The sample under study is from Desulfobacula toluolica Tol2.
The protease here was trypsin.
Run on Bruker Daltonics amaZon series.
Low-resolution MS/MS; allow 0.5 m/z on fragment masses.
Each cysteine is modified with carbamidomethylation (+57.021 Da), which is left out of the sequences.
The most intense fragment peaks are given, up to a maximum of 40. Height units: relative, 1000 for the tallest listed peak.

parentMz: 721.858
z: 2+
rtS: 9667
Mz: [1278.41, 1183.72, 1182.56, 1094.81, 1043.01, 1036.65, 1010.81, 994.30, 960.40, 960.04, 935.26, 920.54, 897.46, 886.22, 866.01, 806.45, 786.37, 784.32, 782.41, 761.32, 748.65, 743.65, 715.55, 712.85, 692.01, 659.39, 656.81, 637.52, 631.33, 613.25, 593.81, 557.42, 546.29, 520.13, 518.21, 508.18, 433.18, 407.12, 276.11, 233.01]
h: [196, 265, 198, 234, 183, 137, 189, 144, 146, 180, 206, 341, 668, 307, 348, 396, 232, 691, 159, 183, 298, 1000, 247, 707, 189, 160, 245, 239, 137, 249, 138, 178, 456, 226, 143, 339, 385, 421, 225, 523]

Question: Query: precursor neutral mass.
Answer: Result 1441.701 Da; calc: (m/z − 1.00728) × 2.

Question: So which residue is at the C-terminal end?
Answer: It is lysine (K).

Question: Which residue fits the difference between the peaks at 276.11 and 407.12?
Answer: A gap of 131.01 fits methionine (M), residue mass 131.04.

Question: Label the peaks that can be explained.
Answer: y2 = 276.11 | y3 = 407.12 | y4 = 508.18 | y6 = 784.32 | y7 = 897.46 | y10 = 1182.56 | b4 = 433.18 | b5 = 546.29 | b6 = 659.39 | b7 = 806.45 | b9 = 1036.65 | a2 = 233.01 | a5 = 518.21 | a6 = 631.33 | parent-H2O^2+ = 712.85

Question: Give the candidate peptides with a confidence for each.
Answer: {"FLGDIIFETMEK": 0.99}

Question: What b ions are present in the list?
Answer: b4, b5, b6, b7 and b9.

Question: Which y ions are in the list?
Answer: y2, y3, y4, y6, y7 and y10.

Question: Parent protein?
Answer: TmcB: predicted Tmc redox complex, cytoplasmic iron-sulfur protein (tmcB, K0NGM1), residues 427 to 438.